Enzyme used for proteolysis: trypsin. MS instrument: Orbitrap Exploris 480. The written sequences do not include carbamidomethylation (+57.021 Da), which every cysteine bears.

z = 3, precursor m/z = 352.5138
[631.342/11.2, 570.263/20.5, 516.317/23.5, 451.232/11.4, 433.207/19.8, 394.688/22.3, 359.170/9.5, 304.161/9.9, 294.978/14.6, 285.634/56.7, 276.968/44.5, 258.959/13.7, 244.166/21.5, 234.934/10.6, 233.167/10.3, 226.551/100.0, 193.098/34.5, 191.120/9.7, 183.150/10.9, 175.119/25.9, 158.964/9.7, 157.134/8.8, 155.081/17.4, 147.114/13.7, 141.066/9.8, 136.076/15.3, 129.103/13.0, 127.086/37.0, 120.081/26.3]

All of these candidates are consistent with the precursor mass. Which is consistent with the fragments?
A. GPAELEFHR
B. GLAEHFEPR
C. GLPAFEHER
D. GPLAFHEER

Choice D, GPLAFHEER. The b and y ions that match come to 3 for A, 1 for B, 6 for C and 9 for D.

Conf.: 99%
Fragment matches: 175.119 = y(1); 304.161 = y(2); 433.207 = y(3); 570.263 = y(4); 285.634 = y(4)++; 359.170 = y(5)++; 394.688 = y(6)++; 451.232 = y(7)++; 155.081 = b(2); 127.086 = a(2); 120.081 = imm(F)